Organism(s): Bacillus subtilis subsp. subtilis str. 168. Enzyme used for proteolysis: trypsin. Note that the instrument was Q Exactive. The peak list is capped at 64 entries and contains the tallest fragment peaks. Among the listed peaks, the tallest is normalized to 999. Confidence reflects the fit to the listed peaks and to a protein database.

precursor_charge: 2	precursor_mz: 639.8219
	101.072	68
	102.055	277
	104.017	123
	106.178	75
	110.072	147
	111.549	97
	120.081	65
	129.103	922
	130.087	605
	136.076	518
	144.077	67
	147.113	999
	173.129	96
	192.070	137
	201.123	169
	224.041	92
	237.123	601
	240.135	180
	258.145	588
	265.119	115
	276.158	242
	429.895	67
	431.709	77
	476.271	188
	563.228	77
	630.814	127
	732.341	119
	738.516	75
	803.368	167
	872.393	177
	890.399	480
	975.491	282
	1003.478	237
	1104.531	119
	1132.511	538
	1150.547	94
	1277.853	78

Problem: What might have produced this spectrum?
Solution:
1. TDRDMIASLEK - 0.99

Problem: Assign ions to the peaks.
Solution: 102.055 (Imm-E) | 129.103 (y1-H2O) | 130.087 (y1-NH3) | 147.113 (y1) | 173.129 (int. SL-CO) | 201.123 (int. SL) | 258.145 (y2-H2O) | 276.158 (y2) | 476.271 (y4) | 630.814 (parent-H2O++) | 732.341 (b6) | 803.368 (b7) | 872.393 (b8-H2O) | 890.399 (b8) | 975.491 (a9) | 1003.478 (b9) | 1104.531 (a10) | 1132.511 (b10)

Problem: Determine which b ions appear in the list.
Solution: b6, b7, b8, b9 and b10.

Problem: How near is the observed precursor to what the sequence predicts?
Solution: Since the calculated m/z is 639.8216, the error works out to +0.5 ppm.

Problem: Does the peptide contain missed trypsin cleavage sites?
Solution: 1 altogether: after R3.

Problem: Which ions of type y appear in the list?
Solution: y1, y2 and y4.